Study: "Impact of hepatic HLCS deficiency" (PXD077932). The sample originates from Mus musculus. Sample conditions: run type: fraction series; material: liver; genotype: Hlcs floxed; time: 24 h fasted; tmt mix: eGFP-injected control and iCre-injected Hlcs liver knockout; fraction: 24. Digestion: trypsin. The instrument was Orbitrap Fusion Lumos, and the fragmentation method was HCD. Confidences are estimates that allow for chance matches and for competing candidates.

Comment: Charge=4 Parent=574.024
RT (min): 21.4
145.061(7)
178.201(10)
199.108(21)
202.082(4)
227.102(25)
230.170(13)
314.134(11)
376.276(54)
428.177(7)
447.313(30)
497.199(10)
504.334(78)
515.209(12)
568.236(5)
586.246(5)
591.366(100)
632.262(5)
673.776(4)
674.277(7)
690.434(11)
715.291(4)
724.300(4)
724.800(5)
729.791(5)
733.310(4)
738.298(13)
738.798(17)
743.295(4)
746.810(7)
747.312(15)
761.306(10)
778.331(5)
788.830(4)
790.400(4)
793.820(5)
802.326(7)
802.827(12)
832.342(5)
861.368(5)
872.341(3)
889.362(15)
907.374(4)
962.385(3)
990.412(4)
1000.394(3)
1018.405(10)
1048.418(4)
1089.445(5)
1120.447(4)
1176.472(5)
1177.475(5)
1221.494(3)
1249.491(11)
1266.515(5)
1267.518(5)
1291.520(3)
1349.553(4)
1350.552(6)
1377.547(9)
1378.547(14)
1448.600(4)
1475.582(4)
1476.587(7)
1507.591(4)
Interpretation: PESNSAEGSDRSEEQVSGAK[TMT6plex]
ID confidence: firm
Close rivals: -
Formula: C88[13C]4H150N27[15N]O40 | Monoisotopic mass: 2292.0669 Da | Cleavages seen: 13 of 19 | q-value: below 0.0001 | Measured neutral mass: 2292.067 Da | Order taken from the database: P1-E2, G8-E13
What each peak is:
- 145.061: internal-GS
- 199.108: a2
- 202.082: internal-SN
- 227.102: b2
- 230.170: intact tag
- 314.134: b3
- 376.276: y1
- 428.177: b4
- 447.313: y2
- 497.199: b5-H2O
- 504.334: y3
- 515.209: b5
- 568.236: b6-H2O
- 586.246: b6
- 591.366: y4
- 673.776: b13²⁺
- 690.434: y5
- 715.291: b7
- 729.791: b14-NH3²⁺
- 738.298: b14²⁺
- 738.798: b14²⁺ isotope
- 793.820: b15-NH3²⁺
- 802.326: b15²⁺
- 802.827: b15²⁺ isotope
- 1475.582: b14
- 1476.587: b14 isotope